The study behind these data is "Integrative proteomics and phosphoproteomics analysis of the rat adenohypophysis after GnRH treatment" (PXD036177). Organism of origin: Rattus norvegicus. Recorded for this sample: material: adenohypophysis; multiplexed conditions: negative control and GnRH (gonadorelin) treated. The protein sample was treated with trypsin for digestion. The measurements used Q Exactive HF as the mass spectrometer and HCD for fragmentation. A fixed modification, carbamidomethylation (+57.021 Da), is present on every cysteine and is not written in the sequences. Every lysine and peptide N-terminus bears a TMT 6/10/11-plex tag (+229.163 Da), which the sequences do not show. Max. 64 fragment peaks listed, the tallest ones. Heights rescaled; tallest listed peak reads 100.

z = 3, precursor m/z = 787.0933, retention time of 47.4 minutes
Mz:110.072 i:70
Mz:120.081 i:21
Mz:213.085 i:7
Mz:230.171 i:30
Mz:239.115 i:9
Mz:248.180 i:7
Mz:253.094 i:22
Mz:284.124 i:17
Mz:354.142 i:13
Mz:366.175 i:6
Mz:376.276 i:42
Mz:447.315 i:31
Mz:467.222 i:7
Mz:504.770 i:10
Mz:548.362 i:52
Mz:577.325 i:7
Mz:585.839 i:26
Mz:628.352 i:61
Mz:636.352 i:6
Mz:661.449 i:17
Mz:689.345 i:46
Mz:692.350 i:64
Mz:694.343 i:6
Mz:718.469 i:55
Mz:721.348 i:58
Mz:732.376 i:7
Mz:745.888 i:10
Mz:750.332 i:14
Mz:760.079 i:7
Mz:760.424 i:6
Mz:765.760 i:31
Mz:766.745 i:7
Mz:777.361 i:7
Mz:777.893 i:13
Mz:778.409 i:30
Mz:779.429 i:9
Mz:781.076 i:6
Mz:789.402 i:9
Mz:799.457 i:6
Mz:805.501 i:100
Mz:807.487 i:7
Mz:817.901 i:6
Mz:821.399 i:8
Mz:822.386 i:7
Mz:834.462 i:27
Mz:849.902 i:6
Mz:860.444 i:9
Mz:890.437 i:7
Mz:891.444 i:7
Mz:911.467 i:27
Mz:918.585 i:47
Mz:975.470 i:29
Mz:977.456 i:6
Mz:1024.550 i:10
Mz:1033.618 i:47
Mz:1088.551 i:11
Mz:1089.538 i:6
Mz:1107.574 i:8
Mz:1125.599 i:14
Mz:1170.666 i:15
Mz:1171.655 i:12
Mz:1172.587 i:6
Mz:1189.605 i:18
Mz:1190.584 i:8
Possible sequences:
1. M(ox)SLDPADLTHDISGLTAK [0.99]
Formula: C96[13C]8H173N23[15N]2O34S
Calculated mass: 2358.2507 Da
Explained intensity: 77%
Bonds covered: 15 of 17
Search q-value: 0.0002
From protein: Neudesin (Nenf, Q6IUR5)
Taxon: Rattus norvegicus
Measured neutral mass: 2358.258 Da
Explained peaks: 110.072 -> immonium H | 213.085 -> internal DP | 230.171 -> tag ion | 239.115 -> internal TH | 253.094 -> internal HD | 284.124 -> internal DPA | 354.142 -> internal THD | 376.276 -> y1 | 447.315 -> y2 | 548.362 -> y3 | 577.325 -> b3 | 585.839 -> y9 2+ | 628.352 -> b4-CH4SO | 661.449 -> y4 | 692.350 -> b4 | 718.469 -> y5 | 721.348 -> b11 2+ | 765.760 -> parent-CH4SO 3+ | 777.893 -> b12 2+ | 789.402 -> b5 | 805.501 -> y6 | 821.399 -> b13 2+ | 834.462 -> y14 2+ | 860.444 -> b6 | 911.467 -> b7-CH4SO | 918.585 -> y7 | 975.470 -> b7 | 1024.550 -> b8-CH4SO | 1033.618 -> y8 | 1088.551 -> b8 | 1125.599 -> b9-CH4SO | 1170.666 -> y9 | 1189.605 -> b9